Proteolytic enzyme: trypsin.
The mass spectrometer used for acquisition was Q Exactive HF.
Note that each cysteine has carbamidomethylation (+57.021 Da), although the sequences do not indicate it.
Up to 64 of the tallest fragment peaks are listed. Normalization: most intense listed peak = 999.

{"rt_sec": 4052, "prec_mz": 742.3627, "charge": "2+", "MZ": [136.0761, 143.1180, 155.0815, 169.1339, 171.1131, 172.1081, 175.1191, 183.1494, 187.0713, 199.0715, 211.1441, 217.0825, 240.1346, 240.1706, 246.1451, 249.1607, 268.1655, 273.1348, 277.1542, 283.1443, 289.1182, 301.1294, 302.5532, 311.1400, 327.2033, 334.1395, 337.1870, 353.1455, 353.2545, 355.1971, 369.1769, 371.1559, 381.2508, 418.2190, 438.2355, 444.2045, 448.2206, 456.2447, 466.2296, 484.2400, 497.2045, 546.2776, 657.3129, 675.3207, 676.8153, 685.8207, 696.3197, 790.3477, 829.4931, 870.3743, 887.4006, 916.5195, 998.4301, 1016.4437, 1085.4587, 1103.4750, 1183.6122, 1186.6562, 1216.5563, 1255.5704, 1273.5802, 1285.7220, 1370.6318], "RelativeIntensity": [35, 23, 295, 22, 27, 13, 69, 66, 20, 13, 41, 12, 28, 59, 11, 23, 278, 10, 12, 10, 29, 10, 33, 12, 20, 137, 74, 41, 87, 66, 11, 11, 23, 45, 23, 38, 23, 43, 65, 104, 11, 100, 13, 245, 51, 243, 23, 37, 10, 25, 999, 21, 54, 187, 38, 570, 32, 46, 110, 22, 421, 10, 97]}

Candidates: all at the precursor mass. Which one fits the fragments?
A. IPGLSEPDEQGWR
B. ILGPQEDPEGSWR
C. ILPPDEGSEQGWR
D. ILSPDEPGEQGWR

IPGLSEPDEQGWR, candidate A.

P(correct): 99%
Ions assigned: 887.40: y7+ | 1103.48: y9+ | 1273.58: y11+ | 155.08: int PG | 268.17: b3+ | 675.32: y5+ | 685.82: y12++ | 1016.44: y8+ | 1216.56: y10+ | 484.24: int PGLSE | 546.28: y4+ | 1370.63: y12+ | 353.25: a4+ | 175.12: y1+ | 183.15: a2+ | 355.20: int PGLS | 240.17: a3+ | 998.43: y8-H2O+ | 676.82: y12-H2O++ | 418.22: y3+ | 211.14: b2+ | 1085.46: y9-H2O+ | 444.20: y7++ | 790.35: y6+ | 171.11: int GL | 870.37: y7-NH3+ | 381.25: b4+ | 143.12: int GL-CO | 1255.57: y11-H2O+ | 657.31: y5-H2O+ | 199.07: int SE-H2O | 217.08: int SE